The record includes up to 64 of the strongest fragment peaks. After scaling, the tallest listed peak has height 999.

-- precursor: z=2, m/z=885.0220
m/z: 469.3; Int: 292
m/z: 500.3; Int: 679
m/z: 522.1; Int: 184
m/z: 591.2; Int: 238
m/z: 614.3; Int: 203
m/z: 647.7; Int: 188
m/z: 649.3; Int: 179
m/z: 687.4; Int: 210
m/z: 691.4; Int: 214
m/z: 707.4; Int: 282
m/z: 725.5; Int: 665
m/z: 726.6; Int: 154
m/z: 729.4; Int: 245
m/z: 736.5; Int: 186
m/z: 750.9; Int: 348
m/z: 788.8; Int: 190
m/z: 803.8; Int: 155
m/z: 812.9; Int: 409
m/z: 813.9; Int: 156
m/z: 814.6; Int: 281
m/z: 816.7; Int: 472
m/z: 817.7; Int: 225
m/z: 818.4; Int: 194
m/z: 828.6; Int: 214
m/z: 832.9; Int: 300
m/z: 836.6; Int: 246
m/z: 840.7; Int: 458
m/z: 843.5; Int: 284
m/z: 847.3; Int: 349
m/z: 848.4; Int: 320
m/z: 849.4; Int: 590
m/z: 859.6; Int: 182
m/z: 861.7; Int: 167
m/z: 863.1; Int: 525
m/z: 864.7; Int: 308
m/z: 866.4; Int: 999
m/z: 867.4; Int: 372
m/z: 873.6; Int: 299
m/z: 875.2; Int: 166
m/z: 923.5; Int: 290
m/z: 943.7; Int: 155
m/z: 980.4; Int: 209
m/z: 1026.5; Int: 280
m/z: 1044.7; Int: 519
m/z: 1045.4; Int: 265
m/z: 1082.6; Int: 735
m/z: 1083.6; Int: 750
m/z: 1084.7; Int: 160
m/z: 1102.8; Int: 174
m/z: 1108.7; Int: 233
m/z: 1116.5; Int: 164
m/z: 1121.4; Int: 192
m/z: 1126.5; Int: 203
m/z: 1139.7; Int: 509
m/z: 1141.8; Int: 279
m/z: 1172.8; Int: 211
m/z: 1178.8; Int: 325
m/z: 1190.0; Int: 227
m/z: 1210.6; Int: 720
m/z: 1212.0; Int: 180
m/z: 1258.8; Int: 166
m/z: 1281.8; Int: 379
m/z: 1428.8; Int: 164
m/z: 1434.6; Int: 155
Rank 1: INIFAAGPFLPPALLSK (confidence 65%); else INLFAAGPFLPPALLSK (confidence 30%)
Measured neutral mass: 1768.029 Da
Matched peaks under the best match: 1082.6 -> y10 | 1210.6 -> y12 | 725.5 -> y7 | 1044.7 -> b10 | 1139.7 -> y11 | 1281.8 -> y13 | 707.4 -> y7-18 | 1026.5 -> b10-18 | 1141.8 -> b11 | 828.6 -> y16^2 | 687.4 -> b7 | 1428.8 -> y14 | 726.6 -> y7 iso1

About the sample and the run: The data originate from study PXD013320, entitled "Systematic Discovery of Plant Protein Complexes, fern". Taxon: Ceratopteris richardii. Sample conditions: run type: fraction series; material: frond extract; extract: native extract, size exclusion chromatography. Protease: trypsin. Spectrometer: Orbitrap Fusion. Fragments were measured at unit resolution, so match them within 0.5 m/z.